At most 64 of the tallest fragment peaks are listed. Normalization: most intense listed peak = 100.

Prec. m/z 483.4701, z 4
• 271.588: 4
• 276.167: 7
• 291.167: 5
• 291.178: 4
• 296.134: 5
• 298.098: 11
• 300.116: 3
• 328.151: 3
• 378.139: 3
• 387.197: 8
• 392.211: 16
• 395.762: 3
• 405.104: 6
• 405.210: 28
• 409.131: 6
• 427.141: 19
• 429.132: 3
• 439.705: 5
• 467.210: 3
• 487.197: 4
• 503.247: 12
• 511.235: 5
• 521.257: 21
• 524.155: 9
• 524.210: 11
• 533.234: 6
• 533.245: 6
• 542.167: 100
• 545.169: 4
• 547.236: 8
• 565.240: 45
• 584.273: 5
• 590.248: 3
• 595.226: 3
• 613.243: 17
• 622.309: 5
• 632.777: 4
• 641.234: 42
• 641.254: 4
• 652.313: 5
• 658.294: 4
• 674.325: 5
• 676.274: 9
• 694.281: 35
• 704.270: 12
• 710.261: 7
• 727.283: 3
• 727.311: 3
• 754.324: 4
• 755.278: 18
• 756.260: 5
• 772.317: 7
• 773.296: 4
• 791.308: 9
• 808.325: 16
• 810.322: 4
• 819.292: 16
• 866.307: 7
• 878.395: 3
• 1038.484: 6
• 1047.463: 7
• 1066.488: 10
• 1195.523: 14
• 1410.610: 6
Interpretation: (cam)-HEAEKPETSENTETSGK
Certainty: uncertain, 55%
Not ruled out: H(cam)EAEKPETSENTETSGK [outside chance, 10%]; anything else [outside chance, 35%]
The fragments leave the site open.
Annotation under the best match: [(291.167, "y3+"), (296.134, "a2+"), (392.211, "y4+"), (439.705, "b7++"), (503.247, "y5-H2O+"), (521.257, "y5+"), (524.210, "b4+"), (622.309, "y6+"), (652.313, "b5+"), (878.395, "b7+"), (1038.484, "a9+"), (1066.488, "b9+"), (1195.523, "b10+"), (1410.610, "b12+")]

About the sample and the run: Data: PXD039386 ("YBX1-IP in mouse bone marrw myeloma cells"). Material from Mus musculus was analysed. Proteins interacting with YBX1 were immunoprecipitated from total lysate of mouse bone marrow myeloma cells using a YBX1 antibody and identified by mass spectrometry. The sample: material: bone marrow myeloma cells; treatment: immunoprecipitation with anti-YBX1 antibody; extract: YBX1 immunoprecipitate, in-gel trypsin digest. For digestion, trypsin was used. Setup: Q Exactive HF, CID.